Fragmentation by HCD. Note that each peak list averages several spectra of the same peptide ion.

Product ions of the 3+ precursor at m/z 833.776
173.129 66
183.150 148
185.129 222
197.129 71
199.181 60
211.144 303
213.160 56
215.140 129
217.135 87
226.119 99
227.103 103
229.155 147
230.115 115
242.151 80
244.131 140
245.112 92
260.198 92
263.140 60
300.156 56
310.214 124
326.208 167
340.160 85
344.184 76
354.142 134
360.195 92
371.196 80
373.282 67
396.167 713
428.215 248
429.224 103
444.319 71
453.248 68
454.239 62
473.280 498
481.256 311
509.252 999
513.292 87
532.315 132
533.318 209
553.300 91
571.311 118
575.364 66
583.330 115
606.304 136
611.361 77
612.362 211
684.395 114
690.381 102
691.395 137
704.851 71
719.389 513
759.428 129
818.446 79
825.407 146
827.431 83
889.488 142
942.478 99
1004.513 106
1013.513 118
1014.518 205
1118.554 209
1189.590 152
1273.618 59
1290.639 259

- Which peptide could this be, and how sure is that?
  #1 ALADTVLLQANVTANDAQDMALLK, almost certain, 99%

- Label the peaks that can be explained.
  b2: 185.129
y2: 260.198
internal LAD: 300.156
b4: 371.196
y3: 373.282
y4: 444.319
b6-H2O: 553.300
b6: 571.311
y5: 575.364
b7: 684.395
y6: 690.381
y7: 818.446
y8: 889.488
y9: 1004.513
y10: 1118.554
y11: 1189.590
y12-NH3: 1273.618
y12: 1290.639

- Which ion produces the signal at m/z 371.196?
  For m/z 371.196, the assignment is b4: the first 4 residues (ALAD), charge 1+.